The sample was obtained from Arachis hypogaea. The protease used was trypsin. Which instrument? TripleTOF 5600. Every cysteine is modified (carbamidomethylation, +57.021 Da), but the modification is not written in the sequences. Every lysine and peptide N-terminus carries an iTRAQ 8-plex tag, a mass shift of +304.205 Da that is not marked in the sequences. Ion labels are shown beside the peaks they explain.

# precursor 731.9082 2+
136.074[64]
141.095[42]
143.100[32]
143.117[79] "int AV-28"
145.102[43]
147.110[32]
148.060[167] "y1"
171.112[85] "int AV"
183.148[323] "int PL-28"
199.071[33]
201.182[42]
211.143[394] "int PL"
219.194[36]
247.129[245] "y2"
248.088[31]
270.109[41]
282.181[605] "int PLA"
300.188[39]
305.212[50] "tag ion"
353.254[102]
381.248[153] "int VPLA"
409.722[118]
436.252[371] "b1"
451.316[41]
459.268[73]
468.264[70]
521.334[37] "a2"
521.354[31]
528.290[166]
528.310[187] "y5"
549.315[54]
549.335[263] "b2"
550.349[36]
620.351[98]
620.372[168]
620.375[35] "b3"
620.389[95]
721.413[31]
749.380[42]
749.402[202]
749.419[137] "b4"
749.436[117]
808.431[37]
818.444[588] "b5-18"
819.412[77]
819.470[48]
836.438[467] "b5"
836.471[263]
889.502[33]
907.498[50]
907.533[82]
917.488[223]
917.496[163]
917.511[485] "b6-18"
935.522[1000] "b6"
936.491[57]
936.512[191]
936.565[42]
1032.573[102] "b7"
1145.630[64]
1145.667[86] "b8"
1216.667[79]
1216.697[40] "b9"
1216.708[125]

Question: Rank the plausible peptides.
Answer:
#1 MLAESVPLAVE - 0.99

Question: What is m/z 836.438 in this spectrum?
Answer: m/z 836.438 is b5: the first 5 residues (MLAES), charge 1+.